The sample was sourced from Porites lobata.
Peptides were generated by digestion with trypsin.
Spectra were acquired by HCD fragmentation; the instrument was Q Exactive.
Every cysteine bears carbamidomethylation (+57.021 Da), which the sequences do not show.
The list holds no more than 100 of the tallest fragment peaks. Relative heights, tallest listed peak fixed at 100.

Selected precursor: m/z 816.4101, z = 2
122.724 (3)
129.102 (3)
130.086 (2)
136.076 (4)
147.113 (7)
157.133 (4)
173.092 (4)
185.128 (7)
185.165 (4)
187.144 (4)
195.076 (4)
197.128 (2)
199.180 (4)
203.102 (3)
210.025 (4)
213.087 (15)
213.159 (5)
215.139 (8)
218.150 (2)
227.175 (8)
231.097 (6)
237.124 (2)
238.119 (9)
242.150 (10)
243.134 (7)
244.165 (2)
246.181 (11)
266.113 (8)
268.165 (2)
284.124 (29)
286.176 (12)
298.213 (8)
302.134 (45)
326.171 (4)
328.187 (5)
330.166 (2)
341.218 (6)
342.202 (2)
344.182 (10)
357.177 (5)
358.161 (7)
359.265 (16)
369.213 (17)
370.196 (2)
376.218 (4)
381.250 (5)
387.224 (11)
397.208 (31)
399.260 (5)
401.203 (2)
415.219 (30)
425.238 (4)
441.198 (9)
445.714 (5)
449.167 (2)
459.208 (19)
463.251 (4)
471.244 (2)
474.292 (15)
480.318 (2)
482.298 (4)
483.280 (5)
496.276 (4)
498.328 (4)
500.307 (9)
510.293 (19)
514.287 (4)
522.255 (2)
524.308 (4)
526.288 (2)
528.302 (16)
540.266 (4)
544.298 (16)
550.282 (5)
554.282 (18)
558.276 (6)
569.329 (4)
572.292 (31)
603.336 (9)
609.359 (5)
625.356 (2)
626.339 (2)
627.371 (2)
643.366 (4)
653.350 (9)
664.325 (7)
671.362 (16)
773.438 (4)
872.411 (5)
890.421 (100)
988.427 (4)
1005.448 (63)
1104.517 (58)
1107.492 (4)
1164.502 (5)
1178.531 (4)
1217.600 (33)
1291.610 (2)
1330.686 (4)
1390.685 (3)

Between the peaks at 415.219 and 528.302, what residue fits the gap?
Peak-to-peak difference 113.083; matches leucine or isoleucine (L/I), residue mass 113.084.

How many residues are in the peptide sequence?
Peptide length = 16 residues.

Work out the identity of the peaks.
147.113 (y1) | 218.150 (y2) | 376.218 (y4) | 463.251 (y5) | 550.282 (y6) | 664.325 (y7) | 890.421 (y9) | 445.714 (y9++) | 1005.448 (y10) | 1104.517 (y11) | 1217.600 (y12) | 1330.686 (y13) | 231.097 (b2) | 302.134 (b3) | 415.219 (b4) | 528.302 (b5) | 627.371 (b6) | 129.102 (y1-H2O) | 130.086 (y1-NH3) | 872.411 (y9-H2O) | 988.427 (y10-NH3) | 213.087 (b2-H2O) | 284.124 (b3-H2O) | 397.208 (b4-H2O) | 510.293 (b5-H2O) | 609.359 (b6-H2O) | 203.102 (a2) | 387.224 (a4) | 500.307 (a5) | 157.133 (int AL-CO) | 173.092 (int TA) | 185.128 (int AL) | 185.165 (int LV-CO) | 199.180 (int LL-CO) | 213.159 (int LV) | 227.175 (int LL) | 268.165 (int TAL-H2O) | 286.176 (int TAL) | 298.213 (int ALL) | 328.187 (int LVD) | 399.260 (int TALL) | 425.238 (int LVDP) | 441.198 (int VDPE)

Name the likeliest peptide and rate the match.
ETALLVDPENSSSAAK, 99%

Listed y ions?
y1, y2, y4, y5, y6, y7, y9, y10, y11, y12 and y13.